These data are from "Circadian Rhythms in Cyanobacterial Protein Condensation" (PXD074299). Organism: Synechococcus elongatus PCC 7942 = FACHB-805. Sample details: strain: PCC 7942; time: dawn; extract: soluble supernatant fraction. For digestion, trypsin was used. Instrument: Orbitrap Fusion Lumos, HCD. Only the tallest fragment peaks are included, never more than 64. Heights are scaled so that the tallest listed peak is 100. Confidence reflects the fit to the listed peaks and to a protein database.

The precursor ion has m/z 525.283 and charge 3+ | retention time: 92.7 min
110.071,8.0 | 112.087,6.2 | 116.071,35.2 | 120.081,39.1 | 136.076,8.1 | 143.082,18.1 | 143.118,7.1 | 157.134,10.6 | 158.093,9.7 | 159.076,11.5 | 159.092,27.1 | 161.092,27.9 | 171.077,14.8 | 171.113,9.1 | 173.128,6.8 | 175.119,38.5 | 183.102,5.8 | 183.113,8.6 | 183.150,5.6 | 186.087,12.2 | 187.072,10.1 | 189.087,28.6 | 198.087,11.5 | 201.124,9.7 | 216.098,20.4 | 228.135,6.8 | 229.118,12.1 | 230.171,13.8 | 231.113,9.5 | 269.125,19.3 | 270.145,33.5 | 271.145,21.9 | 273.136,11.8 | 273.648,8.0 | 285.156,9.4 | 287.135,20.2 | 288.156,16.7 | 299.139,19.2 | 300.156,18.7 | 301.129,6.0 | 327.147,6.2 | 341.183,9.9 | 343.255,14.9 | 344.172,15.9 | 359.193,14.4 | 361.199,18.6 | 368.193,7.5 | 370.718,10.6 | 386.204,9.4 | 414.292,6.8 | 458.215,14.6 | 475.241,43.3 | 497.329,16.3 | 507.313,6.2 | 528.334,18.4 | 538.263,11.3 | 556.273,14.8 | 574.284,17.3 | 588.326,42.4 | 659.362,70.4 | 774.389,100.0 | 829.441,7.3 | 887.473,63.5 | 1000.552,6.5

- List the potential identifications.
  {"STVANTLLDALNWR": 0.99}

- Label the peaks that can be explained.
  175.119 = y1, 361.199 = y2, 475.241 = y3, 588.326 = y4, 659.362 = y5, 774.389 = y6, 887.473 = y7, 1000.552 = y8, 189.087 = b2, 288.156 = b3, 359.193 = b4, 574.284 = b6, 158.093 = y1-NH3, 344.172 = y2-NH3, 458.215 = y3-NH3, 171.077 = b2-H2O, 270.145 = b3-H2O, 341.183 = b4-H2O, 556.273 = b6-H2O, 161.092 = a2, 143.118 = int. VA-CO, 159.076 = int. DA-CO, 171.113 = int. VA, 173.128 = int. TV-CO, 183.113 = int. TV-H2O, 186.087 = int. AN, 187.072 = int. DA, 198.087 = int. NT-H2O, 201.124 = int. TV, 216.098 = int. NT, 228.135 = int. LN, 229.118 = int. LD, 269.125 = int. ANT-H2O, 273.136 = int. NW-CO, 285.156 = int. VAN, 287.135 = int. ANT, 300.156 = int. LDA, 301.129 = int. NW, 386.204 = int. TVAN, 112.087 = immonium R-NH3, 159.092 = immonium W